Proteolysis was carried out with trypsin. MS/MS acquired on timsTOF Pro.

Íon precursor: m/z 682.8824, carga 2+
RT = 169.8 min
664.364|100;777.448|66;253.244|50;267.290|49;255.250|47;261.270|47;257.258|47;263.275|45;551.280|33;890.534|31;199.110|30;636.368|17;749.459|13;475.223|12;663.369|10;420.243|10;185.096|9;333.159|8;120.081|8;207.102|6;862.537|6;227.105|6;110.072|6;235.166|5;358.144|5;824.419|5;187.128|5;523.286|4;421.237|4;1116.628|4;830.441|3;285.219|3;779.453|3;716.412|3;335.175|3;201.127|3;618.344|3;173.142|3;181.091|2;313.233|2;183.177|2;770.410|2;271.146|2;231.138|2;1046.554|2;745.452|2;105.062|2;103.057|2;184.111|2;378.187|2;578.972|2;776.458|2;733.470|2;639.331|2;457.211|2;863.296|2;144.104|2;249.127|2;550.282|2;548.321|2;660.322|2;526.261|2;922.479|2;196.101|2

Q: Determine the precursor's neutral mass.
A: 1363.750 Da, obtained as 2 × (m/z − 1.00728).

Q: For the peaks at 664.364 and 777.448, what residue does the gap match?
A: Delta = 113.084; match: leucine or isoleucine (L/I) (residue mass 113.084).

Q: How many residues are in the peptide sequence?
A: Residue count: 9.

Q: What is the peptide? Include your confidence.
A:
  [TMTpro]-DMIILPEMV (0.90)

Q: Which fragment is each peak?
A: 249.127 = y2; 358.144 = internal PEM; 420.243 = b1; 457.211 = y4-18; 475.223 = y4; 523.286 = a2; 551.280 = b2; 636.368 = a3; 664.364 = b3; 749.459 = a4; 777.448 = b4; 862.537 = a5; 890.534 = b5; 1116.628 = b7

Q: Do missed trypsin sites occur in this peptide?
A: Zero missed sites.

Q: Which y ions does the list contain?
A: y2 and y4.

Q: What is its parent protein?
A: 40S ribosomal protein S15 (LOC100763904, G3I7U5), residues 96 to 104 (not unique: other genes encoding it, 6).

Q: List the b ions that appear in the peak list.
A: b1, b2, b3, b4, b5 and b7.